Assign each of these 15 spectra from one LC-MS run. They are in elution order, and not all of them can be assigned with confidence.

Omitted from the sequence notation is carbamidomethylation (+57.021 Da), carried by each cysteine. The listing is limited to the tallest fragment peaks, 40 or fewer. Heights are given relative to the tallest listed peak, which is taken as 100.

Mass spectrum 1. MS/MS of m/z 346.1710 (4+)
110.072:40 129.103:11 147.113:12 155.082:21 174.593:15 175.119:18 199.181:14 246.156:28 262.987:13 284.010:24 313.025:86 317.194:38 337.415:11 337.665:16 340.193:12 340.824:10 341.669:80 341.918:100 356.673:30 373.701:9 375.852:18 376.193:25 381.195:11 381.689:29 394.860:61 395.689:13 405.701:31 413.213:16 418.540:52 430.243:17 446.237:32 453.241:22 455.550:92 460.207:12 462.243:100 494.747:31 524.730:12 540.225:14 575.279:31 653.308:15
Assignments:
* 175.119 = y1 +R
* 246.156 = y2 +A
* 317.194 = y3 +A
* 446.237 = y4 +E
* 575.279 = y5 +E
* 356.673 = y6^2 +H
* 413.213 = y7^2 +L
* 494.747 = y8^2 +Y
* 375.852 = y9^3 +H
* 394.860 = y10^3 +G
* 418.540 = y11^3 +A
* 540.225 = b5-NH3
* 653.308 = b6-NH3
* 395.689 = b7-NH3^2
* 460.207 = b8-NH3^2
* 524.730 = b9-NH3^2
* 341.669 = precursor-H2O^4
* 341.918 = precursor-NH3^4
* 110.072 = imm. H
Shortlist: {"QAGHYLHEEAAR": 0.99}
Modified residues: none

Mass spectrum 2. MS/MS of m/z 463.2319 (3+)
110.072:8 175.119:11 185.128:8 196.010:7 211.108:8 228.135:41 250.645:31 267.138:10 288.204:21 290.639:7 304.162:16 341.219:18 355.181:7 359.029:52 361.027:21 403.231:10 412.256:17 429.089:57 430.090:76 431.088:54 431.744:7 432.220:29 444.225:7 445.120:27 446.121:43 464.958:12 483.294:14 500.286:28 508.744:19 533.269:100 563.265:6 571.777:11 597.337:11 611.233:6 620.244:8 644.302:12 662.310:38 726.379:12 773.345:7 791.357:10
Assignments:
* 175.119 = y1 +R
* 304.162 = y2 +E
* 432.220 = y3 +Q
* 533.269 = y4 +T
* 267.138 = y4^2
* 662.310 = y5 +E
* 791.357 = y6 +E
* 228.135 = b2 +VQ
* 341.219 = b3 +I
* 412.256 = b4 +A
* 483.294 = b5 +A
* 597.337 = b6 +N
* 726.379 = b7 +E
* 644.302 = y5-H2O
* 773.345 = y6-H2O
* 571.777 = y10-H2O^2
* 211.108 = b2-NH3
* 185.128 = int. IA
Shortlist: {"VQIAANEETQER": 0.99}
Modified residues: none

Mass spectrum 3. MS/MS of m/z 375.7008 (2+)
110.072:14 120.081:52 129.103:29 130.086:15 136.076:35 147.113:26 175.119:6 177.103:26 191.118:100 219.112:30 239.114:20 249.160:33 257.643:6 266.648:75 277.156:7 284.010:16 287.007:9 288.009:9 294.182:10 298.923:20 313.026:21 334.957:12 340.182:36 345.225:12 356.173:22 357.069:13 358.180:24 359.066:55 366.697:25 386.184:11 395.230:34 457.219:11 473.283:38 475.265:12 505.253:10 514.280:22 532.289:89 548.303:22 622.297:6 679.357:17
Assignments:
* 147.113 = y1 +K
* 294.182 = y2 +F
* 395.230 = y3 +T
* 532.289 = y4 +H
* 266.648 = y4^2
* 679.357 = y5 +F
* 340.182 = y5^2
* 219.112 = b2 +AF
* 356.173 = b3 +H
* 457.219 = b4 +T
* 129.103 = y1-H2O
* 130.086 = y1-NH3
* 277.156 = y2-NH3
* 514.280 = y4-H2O
* 257.643 = y4-H2O^2
* 191.118 = a2
* 366.697 = precursor-H2O^2
* 239.114 = int. HT
* 386.184 = int. FHT
* 110.072 = imm. H
* 120.081 = imm. F
Shortlist: {"AFHTFK": 0.98}
Modified residues: none

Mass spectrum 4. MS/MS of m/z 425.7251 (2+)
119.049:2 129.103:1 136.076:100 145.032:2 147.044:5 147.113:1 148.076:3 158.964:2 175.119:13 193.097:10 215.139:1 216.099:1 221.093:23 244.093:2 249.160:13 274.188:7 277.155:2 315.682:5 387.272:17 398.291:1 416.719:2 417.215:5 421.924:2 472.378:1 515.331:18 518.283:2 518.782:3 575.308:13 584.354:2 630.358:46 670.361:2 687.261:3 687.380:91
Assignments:
* 175.119 = y1 +R
* 274.188 = y2 +V
* 387.272 = y3 +L
* 515.331 = y4 +Q
* 630.358 = y5 +N[Deamidated]
* 315.682 = y5^2
* 687.380 = y6 +G
* 221.093 = b2 +YG
* 193.097 = a2
* 416.719 = precursor-H2O^2
* 417.215 = precursor-NH3^2
* 216.099 = int. N[Deamidated]Q-CO
* 244.093 = int. N[Deamidated]Q
* 136.076 = imm. Y
Shortlist: {"YGN[Deamidated]QLVR": 0.95}
Modified residues: deamidation on N3

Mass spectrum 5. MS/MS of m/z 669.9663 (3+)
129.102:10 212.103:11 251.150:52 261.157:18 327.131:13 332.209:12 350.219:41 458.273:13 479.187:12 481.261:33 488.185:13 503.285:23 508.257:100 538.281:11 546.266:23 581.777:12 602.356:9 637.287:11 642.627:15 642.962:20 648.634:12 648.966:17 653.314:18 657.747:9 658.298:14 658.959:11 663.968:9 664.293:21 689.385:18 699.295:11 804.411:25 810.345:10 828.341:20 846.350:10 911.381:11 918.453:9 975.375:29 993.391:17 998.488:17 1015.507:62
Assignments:
* 261.157 = y2 +NK
* 503.285 = y4 +LE
* 602.356 = y5 +V
* 689.385 = y6 +S
* 804.411 = y7 +D
* 918.453 = y8 +N
* 1015.507 = y9 +P
* 508.257 = y9^2
* 581.777 = y10^2 +M[Oxidation]
* 846.350 = b7
* 993.391 = b8 +M[Oxidation]
* 129.102 = y1-H2O
* 998.488 = y9-NH3
* 637.287 = y11-H2O^2
* 699.295 = b6-H2O
* 828.341 = b7-H2O
* 975.375 = b8-H2O
* 648.634 = precursor-CH4SO^3
* 663.968 = precursor-H2O^3
* 664.293 = precursor-NH3^3
* 212.103 = int. PN
* 327.131 = int. PND
* 488.185 = int. EM[Oxidation]PN
* 648.966 = precursor-CH4SO^3 isotope
Shortlist: {"ENDKTEEM[Oxidation]PNDSVLENK": 0.99}
Modified residues: oxidation on M8

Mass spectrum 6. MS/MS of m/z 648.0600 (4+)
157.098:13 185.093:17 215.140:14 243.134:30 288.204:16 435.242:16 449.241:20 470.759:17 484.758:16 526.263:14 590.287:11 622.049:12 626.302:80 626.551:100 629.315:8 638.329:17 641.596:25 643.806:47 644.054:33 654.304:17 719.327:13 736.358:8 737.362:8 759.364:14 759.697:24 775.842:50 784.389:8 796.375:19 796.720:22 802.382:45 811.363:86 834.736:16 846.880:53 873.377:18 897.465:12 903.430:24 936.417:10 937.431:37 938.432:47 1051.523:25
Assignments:
* 654.304 = y10^2
* 775.842 = y12^2 +NE
* 811.363 = y13^2 +A
* 846.880 = y14^2 +A
* 903.430 = y15^2 +I
* 759.364 = y19^3
* 802.382 = y20^3 +E
* 834.736 = y21^3 +P
* 626.302 = y21^4
* 185.093 = b2 +SP
* 784.389 = b7
* 897.465 = b8 +I
* 449.241 = b8^2
* 484.758 = b9^2 +A
* 157.098 = a2
* 643.806 = precursor-NH3^4
* 626.551 = y21^4 isotope
* 644.054 = precursor-NH3^4 isotope
* 759.697 = y19^3 isotope
Shortlist: {"SPEDKVQIAANEETQEREEQMK": 0.90}
Modified residues: none

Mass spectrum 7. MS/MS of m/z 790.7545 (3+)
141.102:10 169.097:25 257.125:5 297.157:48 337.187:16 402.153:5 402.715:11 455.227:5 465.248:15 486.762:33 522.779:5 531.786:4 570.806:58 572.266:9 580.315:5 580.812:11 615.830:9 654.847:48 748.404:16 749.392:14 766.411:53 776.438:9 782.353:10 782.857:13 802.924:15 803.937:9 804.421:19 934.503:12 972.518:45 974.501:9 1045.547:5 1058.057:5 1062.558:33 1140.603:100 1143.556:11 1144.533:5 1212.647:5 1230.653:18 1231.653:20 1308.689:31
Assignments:
* 804.421 = y8
* 402.715 = y8^2
* 972.518 = y10 +PA
* 486.762 = y10^2
* 1140.603 = y12 +PA
* 570.806 = y12^2
* 1308.689 = y14 +PA
* 654.847 = y14^2
* 802.924 = y17^2 +PAQ
* 257.125 = b2 +QQ
* 455.227 = b4 +PT
* 766.411 = b7 +PLT
* 934.503 = b9 +PA
* 1062.558 = b10 +Q
* 1230.653 = b12 +PA
* 748.404 = b7-H2O
* 749.392 = b7-NH3
* 1045.547 = b10-NH3
* 1212.647 = b12-H2O
* 141.102 = int. PA-CO
* 169.097 = int. PA
* 297.157 = int. PAQ
* 337.187 = int. PAPA
* 465.248 = int. PAQPA
* 1231.653 = b12 isotope
Shortlist: {"QQPTPLTPAQPAPAPAPATTTGTR": 0.90}
Modified residues: none

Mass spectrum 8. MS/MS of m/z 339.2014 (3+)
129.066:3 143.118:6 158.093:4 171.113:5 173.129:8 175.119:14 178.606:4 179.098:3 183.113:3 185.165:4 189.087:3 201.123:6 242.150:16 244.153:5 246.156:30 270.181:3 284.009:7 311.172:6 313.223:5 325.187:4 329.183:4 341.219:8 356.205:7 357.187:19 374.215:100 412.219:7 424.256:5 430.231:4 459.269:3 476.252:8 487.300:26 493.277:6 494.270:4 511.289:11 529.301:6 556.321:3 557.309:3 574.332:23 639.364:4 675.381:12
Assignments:
* 175.119 = y1 +R
* 246.156 = y2 +A
* 374.215 = y3 +Q
* 487.300 = y4 +L
* 244.153 = y4^2
* 574.332 = y5 +S
* 675.381 = y6 +T
* 129.066 = b2 +AG
* 242.150 = b3 +I
* 341.219 = b4 +V
* 529.301 = b6 +TS
* 158.093 = y1-NH3
* 356.205 = y3-H2O
* 357.187 = y3-NH3
* 179.098 = y3-NH3^2
* 556.321 = y5-H2O
* 557.309 = y5-NH3
* 424.256 = b5-H2O
* 511.289 = b6-H2O
* 313.223 = a4
* 143.118 = int. GI-CO
* 171.113 = int. GI
* 173.129 = int. VT-CO
* 183.113 = int. VT-H2O
* 189.087 = int. TS
* 201.123 = int. VT
* 270.181 = int. GIV
* 311.172 = int. SLQ-H2O
* 329.183 = int. SLQ
* 430.231 = int. TSLQ
Shortlist: {"AGIVTSLQAR": 0.99}
Modified residues: none

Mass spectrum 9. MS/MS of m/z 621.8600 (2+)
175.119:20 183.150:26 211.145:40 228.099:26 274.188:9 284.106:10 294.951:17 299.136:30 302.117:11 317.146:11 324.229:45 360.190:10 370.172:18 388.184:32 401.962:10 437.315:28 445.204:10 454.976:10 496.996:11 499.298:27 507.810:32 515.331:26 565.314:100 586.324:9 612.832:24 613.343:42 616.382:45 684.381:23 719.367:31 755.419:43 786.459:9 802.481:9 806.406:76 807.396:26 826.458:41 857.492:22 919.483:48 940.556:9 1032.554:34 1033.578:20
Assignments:
* 719.367 = y8
* 360.190 = y8^2
* 806.406 = y9 +S
* 919.483 = y10 +L
* 1032.554 = y11 +I
* 565.314 = y12^2 +P
* 211.145 = b2 +LP
* 324.229 = b3 +I
* 437.315 = b4 +L
* 183.150 = a2
* 613.343 = precursor-NH3^2
Shortlist: {"LPILSSQAGATGK": 0.90}
Modified residues: none

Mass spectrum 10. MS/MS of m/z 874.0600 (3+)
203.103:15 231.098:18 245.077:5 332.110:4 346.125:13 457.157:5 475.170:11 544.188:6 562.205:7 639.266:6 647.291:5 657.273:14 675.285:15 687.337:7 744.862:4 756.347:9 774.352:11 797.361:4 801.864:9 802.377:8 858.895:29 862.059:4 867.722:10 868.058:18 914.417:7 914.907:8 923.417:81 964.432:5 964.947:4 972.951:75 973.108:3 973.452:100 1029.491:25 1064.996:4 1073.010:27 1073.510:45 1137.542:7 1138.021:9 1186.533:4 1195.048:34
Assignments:
* 687.337 = y11^2
* 801.864 = y13^2 +ND
* 858.895 = y14^2 +N
* 923.417 = y15^2 +E
* 972.951 = y16^2 +V
* 1029.491 = y17^2 +L
* 1073.010 = y18^2 +S
* 1137.542 = y19^2 +E
* 1195.048 = y20^2 +D
* 231.098 = b2 +TE
* 346.125 = b3 +D
* 475.170 = b4 +E
* 562.205 = b5 +S
* 675.285 = b6 +L
* 774.352 = b7 +V
* 914.417 = y15-H2O^2
* 914.907 = y15-NH3^2
* 964.432 = y16-NH3^2
* 1186.533 = y20-NH3^2
* 457.157 = b4-H2O
* 544.188 = b5-H2O
* 657.273 = b6-H2O
* 756.347 = b7-H2O
* 203.103 = a2
* 647.291 = a6
* 867.722 = precursor-H2O^3
* 868.058 = precursor-NH3^3
* 245.077 = int. ED
* 332.110 = int. DES
* 973.452 = y16^2 isotope
* 1073.510 = y18^2 isotope
Shortlist: {"TEDESLVENNDNIDEEAREELR selected as M+1": 0.90}
Modified residues: none

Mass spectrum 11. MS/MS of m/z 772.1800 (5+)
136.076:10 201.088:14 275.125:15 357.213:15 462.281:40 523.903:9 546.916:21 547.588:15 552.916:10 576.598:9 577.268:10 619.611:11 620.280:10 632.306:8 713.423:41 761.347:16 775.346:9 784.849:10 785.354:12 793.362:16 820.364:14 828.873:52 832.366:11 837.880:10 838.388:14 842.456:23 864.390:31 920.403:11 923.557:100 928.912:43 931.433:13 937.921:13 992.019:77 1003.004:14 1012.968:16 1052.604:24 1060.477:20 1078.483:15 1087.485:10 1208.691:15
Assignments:
* 713.423 = y6
* 357.213 = y6^2
* 923.557 = y8 +PL
* 462.281 = y8^2
* 1052.604 = y9 +E
* 1208.691 = y11 +GV
* 842.456 = y15^2
* 275.125 = b2 +HH
* 577.268 = b17^3
* 620.280 = b18^3 +E
* 1087.485 = b21^2 +PAM[Oxidation]
* 785.354 = b15-H2O^2
* 1078.483 = b21-H2O^2
* 201.088 = int. AE
* 632.306 = int. PNTYGV
* 136.076 = imm. Y
Shortlist: {"HHPSNKEEEGLANGSAAEPAM[Oxidation]PNTYGVEPLPQEVLK": 0.50, "HHP[Oxidation]SNKEEEGLANGSAAEPAMPNTYGVEPLPQEVLK": 0.10}

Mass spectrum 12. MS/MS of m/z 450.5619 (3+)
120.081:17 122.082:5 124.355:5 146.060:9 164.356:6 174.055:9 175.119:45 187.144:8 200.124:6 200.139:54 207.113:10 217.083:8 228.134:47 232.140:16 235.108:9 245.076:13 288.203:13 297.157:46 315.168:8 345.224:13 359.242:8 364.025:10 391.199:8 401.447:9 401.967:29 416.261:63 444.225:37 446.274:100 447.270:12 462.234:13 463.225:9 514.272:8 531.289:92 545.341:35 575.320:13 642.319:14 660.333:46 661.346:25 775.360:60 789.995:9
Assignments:
* 175.119 = y1 +R
* 288.203 = y2 +L
* 416.261 = y3 +Q
* 531.289 = y4 +D
* 660.333 = y5 +E
* 775.360 = y6 +D
* 228.134 = b2 +NL
* 315.168 = b3 +S
* 462.234 = b4 +F
* 575.320 = b5 +L
* 200.124 = y3-NH3^2
* 642.319 = y5-H2O
* 297.157 = b3-H2O
* 444.225 = b4-H2O
* 200.139 = a2
* 207.113 = int. SF-CO
* 217.083 = int. DE-CO
* 235.108 = int. SF
* 245.076 = int. DE
* 120.081 = imm. F
Shortlist: {"NLSFLDEDQLR": 0.99}
Modified residues: none

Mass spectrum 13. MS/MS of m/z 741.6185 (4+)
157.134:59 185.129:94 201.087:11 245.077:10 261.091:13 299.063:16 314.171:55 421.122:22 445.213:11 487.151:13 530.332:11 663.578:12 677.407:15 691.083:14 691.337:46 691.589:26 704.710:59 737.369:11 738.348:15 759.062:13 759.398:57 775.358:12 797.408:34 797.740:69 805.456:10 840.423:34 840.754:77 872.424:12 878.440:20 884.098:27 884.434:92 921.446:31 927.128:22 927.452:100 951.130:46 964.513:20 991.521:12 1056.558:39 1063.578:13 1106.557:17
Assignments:
* 1056.558 = y18^2
* 704.710 = y18^3
* 759.062 = y19^3 +Y
* 797.408 = y20^3 +D
* 840.423 = y21^3 +E
* 884.098 = y22^3 +M
* 927.128 = y23^3 +E
* 185.129 = b2 +LA
* 314.171 = b3 +E
* 445.213 = b4 +M
* 157.134 = a2
* 737.369 = precursor-NH3^4
* 797.740 = y20^3 isotope
* 840.754 = y21^3 isotope
Shortlist: {"LAEMEDYPAALQHQHQYLELAHSLR": 0.90}
Modified residues: none

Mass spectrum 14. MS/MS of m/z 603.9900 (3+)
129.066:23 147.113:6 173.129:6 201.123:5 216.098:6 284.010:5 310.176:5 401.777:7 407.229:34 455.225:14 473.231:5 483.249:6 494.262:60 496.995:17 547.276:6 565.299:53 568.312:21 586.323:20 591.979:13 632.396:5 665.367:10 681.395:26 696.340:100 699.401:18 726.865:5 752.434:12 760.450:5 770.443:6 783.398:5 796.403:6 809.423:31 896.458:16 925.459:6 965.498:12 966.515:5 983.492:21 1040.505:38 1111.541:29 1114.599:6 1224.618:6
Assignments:
* 147.113 = y1 +K
* 310.176 = y2 +Y
* 407.229 = y3 +P
* 494.262 = y4 +S
* 565.299 = y5 +A
* 696.340 = y6 +M
* 809.423 = y7 +L
* 896.458 = y8 +S
* 983.492 = y9 +S
* 1040.505 = y10 +G
* 1111.541 = y11 +A
* 1224.618 = y12 +L
* 129.066 = b2 +GA
* 216.098 = b3 +S
* 473.231 = b6 +GTV
* 586.323 = b7 +L
* 699.401 = b8 +L
* 770.443 = b9 +A
* 1114.599 = b13
* 547.276 = y11-H2O^2
* 455.225 = b6-H2O
* 568.312 = b7-H2O
* 681.395 = b8-H2O
* 752.434 = b9-H2O
* 173.129 = int. TV-CO
* 201.123 = int. TV
Shortlist: {"GASGTVLLAGSSLMASPYK": 0.90}
Modified residues: none

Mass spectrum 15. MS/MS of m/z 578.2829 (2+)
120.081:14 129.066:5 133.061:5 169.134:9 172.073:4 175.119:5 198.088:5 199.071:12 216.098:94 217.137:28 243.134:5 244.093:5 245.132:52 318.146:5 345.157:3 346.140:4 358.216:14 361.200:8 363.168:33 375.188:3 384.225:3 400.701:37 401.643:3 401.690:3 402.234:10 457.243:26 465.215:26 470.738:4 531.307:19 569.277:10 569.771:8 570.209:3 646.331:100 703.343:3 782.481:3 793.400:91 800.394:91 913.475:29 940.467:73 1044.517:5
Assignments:
* 175.119 = y1 +R
* 361.200 = y2 +W
* 531.307 = y4 +GI
* 646.331 = y5 +N[Deamidated]
* 793.400 = y6 +F
* 940.467 = y7 +F
* 470.738 = y7^2
* 216.098 = b2 +TN
* 363.168 = b3 +F
* 198.088 = b2-H2O
* 199.071 = b2-NH3
* 345.157 = b3-H2O
* 346.140 = b3-NH3
* 569.277 = precursor-H2O^2
* 569.771 = precursor-NH3^2
* 120.081 = imm. F
Shortlist: {"TNFFN[Deamidated]GIWR": 0.99}
Modified residues: deamidation on N5

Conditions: Organism of origin: Homo sapiens. enzyme=trypsin. Fragmentation = HCD.